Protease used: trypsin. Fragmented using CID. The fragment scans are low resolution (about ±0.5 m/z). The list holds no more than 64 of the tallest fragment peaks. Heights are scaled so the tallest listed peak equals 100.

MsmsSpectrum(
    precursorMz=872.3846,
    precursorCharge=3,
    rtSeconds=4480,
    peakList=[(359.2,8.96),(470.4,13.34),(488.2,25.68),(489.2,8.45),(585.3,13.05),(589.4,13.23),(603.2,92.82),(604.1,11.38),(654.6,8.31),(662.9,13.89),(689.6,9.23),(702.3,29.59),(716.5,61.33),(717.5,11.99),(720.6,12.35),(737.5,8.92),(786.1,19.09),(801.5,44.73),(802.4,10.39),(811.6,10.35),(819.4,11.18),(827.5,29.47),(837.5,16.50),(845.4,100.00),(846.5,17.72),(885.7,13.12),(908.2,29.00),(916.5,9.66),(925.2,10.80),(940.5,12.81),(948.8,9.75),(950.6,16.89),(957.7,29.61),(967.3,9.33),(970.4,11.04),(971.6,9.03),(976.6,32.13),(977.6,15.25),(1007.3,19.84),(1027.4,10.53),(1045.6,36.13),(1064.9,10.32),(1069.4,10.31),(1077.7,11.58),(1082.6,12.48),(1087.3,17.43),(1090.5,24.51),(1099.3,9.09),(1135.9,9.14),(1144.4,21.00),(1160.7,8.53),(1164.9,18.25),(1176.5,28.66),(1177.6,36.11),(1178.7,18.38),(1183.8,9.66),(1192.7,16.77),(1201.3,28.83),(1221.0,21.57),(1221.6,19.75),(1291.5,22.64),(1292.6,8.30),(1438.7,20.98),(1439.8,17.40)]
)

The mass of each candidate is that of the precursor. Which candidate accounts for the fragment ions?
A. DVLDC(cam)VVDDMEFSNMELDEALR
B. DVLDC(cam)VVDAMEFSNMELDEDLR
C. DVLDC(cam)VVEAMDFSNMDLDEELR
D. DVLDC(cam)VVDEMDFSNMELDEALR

Answer: D

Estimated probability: 0.99
Identified fragments: 359.2 = y_3 | 488.2 = y_4 | 716.5 = y_6 | 845.4 = y_7 | 976.6 = y_8 | 1090.5 = y_9 | 1177.6 = y_10 | 662.9 = y_11++ | 720.6 = y_12++ | 786.1 = y_13++ | 908.2 = y_15++ | 957.7 = y_16++ | 1087.3 = y_18++ | 1144.4 = y_19++ | 1201.3 = y_20++ | 702.3 = b_6 | 801.5 = b_7 | 916.5 = b_8 | 1045.6 = b_9 | 1176.5 = b_10 | 1291.5 = b_11 | 1438.7 = b_12 | 885.7 = b_15++ | 950.6 = b_16++ | 1164.9 = b_20++ | 1221.0 = b_21++ | 470.4 = y_4-H2O | 827.5 = y_7-H2O | 1027.4 = b_9-H2O | 585.3 = y_5-H2O or b_5-H2O | 603.2 = y_5 or b_5 | 1007.3 = y_17++ or b_17++ | 489.2 = y_4 isotope | 717.5 = y_6 isotope | 802.4 = b_7 isotope | 846.5 = y_7 isotope | 977.6 = y_8 isotope | 1178.7 = y_10 isotope | 1292.6 = b_11 isotope